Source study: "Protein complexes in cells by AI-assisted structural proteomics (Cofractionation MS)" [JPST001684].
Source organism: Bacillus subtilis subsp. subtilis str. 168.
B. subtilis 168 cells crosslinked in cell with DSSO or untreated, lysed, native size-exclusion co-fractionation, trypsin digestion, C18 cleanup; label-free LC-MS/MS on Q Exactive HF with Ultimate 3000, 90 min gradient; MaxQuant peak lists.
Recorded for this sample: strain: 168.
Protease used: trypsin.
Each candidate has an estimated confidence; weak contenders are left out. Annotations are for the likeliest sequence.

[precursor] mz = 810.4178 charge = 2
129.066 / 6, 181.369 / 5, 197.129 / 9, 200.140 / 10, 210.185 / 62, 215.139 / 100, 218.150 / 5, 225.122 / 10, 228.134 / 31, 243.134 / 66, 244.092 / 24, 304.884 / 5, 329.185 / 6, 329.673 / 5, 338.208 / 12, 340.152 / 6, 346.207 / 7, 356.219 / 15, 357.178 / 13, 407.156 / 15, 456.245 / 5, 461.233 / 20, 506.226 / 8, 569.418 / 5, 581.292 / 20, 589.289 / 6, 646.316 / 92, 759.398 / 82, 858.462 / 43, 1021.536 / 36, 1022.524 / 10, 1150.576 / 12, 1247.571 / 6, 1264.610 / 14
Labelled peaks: {"y2": 218.150, "y3": 346.207, "y4": 461.233, "y5": 589.289, "y6": 646.316, "y7": 759.398, "y8": 858.462, "y9": 1021.536, "y10": 1150.576, "y11": 1264.610, "b2": 243.134, "b3": 356.219, "y2-H2O": 200.140, "y3-NH3": 329.185, "y11-NH3": 1247.571, "b2-H2O": 225.122, "b3-H2O": 338.208, "b5-H2O": 581.292, "a2": 215.139, "internal-LN": 228.134, "internal-NE": 244.092, "internal-LNE": 357.178, "internal-NEY": 407.156, "internal-NEYV": 506.226}
Leading candidate: EILNEYVIGQDQAK (0.99)
Modifications: none
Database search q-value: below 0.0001
Protein: ATP-dependent Clp protease ATP-binding subunit ClpX (clpX, P50866)
Taxon: Bacillus subtilis
Precursor neutral mass: 1618.821 Da
Order taken from the database: E1-I2, A13-K14